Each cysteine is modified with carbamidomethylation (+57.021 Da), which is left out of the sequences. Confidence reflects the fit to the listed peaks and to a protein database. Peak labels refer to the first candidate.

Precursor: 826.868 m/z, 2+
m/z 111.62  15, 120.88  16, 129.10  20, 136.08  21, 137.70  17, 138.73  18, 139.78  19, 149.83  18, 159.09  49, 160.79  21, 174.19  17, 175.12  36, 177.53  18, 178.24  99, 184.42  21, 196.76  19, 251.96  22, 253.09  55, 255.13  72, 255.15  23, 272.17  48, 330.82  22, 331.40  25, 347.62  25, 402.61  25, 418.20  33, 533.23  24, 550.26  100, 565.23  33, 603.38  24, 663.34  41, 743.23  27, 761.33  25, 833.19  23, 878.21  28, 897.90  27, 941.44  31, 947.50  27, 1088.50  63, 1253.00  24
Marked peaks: y1 = 175.12 | y4 = 550.26 | y5 = 663.34 | y7 = 941.44 | y8 = 1088.50 | b2 = 255.13 | b3 = 418.20 | b4 = 565.23 | y4-NH3 = 533.23 | imm(Y) = 136.08
Match: (+26.02)-LDYM(+15.99)FDYLPYDR 90%
Modifications: an acetaldehyde adduct on the N-terminus and oxidation on M4
Matched intensity: 36%
Bond coverage: 7 of 11
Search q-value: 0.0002
Residues whose order the peaks leave open: L1-D2, D6-Y7, P9-D11

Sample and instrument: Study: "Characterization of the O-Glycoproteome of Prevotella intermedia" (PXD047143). Sample species: Prevotella intermedia ATCC 25611 = DSM 20706. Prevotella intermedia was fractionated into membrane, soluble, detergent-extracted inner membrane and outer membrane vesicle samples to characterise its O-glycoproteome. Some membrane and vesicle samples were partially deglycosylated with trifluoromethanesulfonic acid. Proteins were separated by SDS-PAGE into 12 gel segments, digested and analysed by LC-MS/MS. The proteins had been digested by trypsin. Acquired on Orbitrap Fusion Lumos.